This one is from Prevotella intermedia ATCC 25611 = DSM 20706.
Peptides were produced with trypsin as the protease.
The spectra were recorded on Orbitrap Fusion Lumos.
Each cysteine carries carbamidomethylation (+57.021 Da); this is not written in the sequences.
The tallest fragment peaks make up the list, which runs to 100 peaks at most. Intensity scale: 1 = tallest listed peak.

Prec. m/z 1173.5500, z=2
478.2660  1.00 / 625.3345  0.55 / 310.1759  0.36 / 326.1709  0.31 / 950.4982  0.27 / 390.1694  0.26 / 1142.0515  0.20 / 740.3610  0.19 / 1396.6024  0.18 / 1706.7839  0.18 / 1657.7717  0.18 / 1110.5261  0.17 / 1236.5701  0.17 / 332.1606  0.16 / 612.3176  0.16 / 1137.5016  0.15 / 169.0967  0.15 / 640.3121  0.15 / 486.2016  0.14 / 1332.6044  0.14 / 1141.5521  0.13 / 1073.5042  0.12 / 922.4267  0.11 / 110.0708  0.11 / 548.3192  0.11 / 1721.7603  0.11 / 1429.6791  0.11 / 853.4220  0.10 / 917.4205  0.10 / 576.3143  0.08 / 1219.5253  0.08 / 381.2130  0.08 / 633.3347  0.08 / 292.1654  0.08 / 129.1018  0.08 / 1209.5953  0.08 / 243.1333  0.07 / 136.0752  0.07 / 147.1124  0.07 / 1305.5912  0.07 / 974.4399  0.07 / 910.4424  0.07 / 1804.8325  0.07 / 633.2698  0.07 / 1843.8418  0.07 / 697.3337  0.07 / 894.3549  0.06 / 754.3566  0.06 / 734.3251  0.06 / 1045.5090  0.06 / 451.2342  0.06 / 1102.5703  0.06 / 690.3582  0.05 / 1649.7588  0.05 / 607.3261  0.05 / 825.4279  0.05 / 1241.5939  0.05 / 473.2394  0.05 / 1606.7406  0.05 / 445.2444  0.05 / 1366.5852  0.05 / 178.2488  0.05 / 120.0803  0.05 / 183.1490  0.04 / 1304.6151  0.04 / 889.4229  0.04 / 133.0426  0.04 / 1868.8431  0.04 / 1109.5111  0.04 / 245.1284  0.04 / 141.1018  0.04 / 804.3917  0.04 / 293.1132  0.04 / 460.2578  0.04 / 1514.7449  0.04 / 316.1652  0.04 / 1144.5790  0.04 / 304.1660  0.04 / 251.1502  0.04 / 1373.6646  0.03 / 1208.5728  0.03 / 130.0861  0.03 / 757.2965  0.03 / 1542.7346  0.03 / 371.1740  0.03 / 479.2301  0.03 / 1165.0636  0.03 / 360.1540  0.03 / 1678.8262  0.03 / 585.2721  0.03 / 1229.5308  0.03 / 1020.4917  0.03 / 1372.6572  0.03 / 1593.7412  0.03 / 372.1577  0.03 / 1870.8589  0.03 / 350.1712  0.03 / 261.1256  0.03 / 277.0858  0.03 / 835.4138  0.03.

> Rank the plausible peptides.
1. IEM[+15.9949]LHGGYGYVCPIDFPAYK [high]

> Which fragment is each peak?
y(1)+: 147.1124
y(2)+: 310.1759
y(3)+: 381.2130
y(4)+: 478.2660
y(5)+: 625.3345
y(6)+: 740.3610
y(8)+: 950.4982
y(9)+: 1110.5261
y(10)+: 1209.5953
y(11)+: 1372.6572
y(12)+: 1429.6791
y(14)+: 1649.7588
y(15)+: 1706.7839
y(16)+: 1843.8418
y(16)++: 922.4267
b(2)+: 243.1333
b(3)+: 390.1694
b(5)+: 640.3121
b(6)+: 697.3337
b(7)+: 754.3566
b(8)+: 917.4205
b(9)+: 974.4399
b(10)+: 1137.5016
b(11)+: 1236.5701
b(12)+: 1396.6024
b(14)+: 1606.7406
b(15)+: 1721.7603
b(16)+: 1868.8431
y(1)-H2O+: 129.1018
y(1)-NH3+: 130.0861
y(2)-H2O+: 292.1654
y(4)-H2O+: 460.2578
b(3)-CH4SO+: 326.1709
b(3)-H2O+: 372.1577
b(5)-CH4SO+: 576.3143
b(6)-CH4SO+: 633.3347
b(7)-CH4SO+: 690.3582
b(8)-CH4SO+: 853.4220
b(9)-CH4SO+: 910.4424
b(10)-CH4SO+: 1073.5042
b(12)-CH4SO+: 1332.6044
b(14)-CH4SO+: 1542.7346
b(15)-CH4SO+: 1657.7717
b(16)-CH4SO+: 1804.8325
a(5)+: 612.3176
a(8)+: 889.4229
a(10)+: 1109.5111
a(11)+: 1208.5728
prec-CH4SO++: 1141.5521
int PA-CO: 141.1018
int PA: 169.0967
int FP: 245.1284
int LH: 251.1502
int M[+15.9949]L: 261.1256
int EM[+15.9949]: 277.0858
int FPA: 316.1652
int PAY: 332.1606
int DFP: 360.1540
int CPI: 371.1740
int PIDF: 473.2394
int FPAY: 479.2301
int CPID: 486.2016
imm H: 110.0708
imm F: 120.0803
imm C(cam): 133.0426
imm Y: 136.0752
prec-CH4SO++ 13C: 1142.0515
y(11)+ 13C: 1373.6646

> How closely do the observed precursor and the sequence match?
The m/z should be 1173.5503 in theory, so the error is -0.3 ppm.

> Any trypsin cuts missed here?
Missed cleavages: none.